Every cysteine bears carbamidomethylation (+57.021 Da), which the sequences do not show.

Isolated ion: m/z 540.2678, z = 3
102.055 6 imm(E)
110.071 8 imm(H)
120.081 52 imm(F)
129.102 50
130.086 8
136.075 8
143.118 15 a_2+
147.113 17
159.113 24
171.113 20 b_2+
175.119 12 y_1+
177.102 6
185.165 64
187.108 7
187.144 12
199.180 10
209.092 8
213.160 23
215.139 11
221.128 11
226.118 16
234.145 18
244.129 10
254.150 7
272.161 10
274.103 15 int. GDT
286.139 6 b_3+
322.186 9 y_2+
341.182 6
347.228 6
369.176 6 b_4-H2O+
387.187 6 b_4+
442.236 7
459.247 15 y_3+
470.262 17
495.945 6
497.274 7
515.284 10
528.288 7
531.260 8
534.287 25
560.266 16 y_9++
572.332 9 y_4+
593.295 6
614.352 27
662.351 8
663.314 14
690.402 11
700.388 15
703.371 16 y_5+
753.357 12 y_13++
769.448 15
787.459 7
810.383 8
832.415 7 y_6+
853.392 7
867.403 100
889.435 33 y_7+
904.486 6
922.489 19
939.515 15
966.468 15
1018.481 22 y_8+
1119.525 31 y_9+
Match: IGDTLTEGEMLHFR
P(correct): 0.99
Other candidates: -
Modified residues: none
Elemental formula: C70H111N19O23S
Theoretical neutral mass: 1617.7821 Da
Intensity explained: 32%
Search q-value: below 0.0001

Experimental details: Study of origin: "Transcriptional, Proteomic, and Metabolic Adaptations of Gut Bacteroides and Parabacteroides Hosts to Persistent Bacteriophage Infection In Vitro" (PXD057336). Cleaved with trypsin. Run on Orbitrap Exploris 480, fragmented with HCD.